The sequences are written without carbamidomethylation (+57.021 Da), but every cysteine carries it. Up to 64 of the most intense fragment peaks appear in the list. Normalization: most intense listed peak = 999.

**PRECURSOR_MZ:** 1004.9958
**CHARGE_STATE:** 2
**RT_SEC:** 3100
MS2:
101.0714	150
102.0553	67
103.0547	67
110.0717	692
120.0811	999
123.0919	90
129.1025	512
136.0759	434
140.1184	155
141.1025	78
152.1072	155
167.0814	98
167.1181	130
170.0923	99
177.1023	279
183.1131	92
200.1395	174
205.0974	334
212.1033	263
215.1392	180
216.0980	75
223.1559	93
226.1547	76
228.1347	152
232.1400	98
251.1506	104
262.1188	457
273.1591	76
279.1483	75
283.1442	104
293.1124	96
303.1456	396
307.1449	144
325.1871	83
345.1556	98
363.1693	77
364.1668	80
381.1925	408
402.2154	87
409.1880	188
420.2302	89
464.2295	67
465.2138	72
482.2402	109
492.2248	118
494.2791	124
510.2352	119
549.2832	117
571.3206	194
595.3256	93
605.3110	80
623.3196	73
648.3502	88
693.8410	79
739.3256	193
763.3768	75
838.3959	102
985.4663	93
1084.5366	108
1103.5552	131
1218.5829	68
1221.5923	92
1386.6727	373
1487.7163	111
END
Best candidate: GFGFITPADGSK(cr)DVFVHF [strong]
Chemical formula: C97H133N21O26; Calculated monoisotopic mass: 2007.9731 Da; Bonds covered: 12 of 17; Species: Escherichia coli; Peptide ends: one end was not made by the enzyme
Annotation:
m/z 120.08: imm(F)
m/z 110.07: imm(H)
m/z 262.12: b3
m/z 381.19: a4
m/z 303.15: y2
m/z 1386.67: y12
m/z 205.10: b2
m/z 177.10: a2
m/z 409.19: b4
m/z 215.14: int(IT)
m/z 1103.56: y9
m/z 549.28: y4
m/z 1487.72: y13
m/z 595.33: a6
m/z 648.35: y5
m/z 402.22: y3
m/z 605.31: b6-H2O
m/z 693.84: y12(2+)
m/z 763.38: y6
m/z 623.32: b6
m/z 1218.58: y10

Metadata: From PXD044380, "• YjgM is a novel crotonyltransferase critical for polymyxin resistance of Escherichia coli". The sample was prepared from Escherichia coli. Experimental condition: material: whole-cell protein; genotype: wild type; extract: crotonyl-lysine peptide enrichment. Protease used: trypsin. Instrument and fragmentation method: Q Exactive, HCD.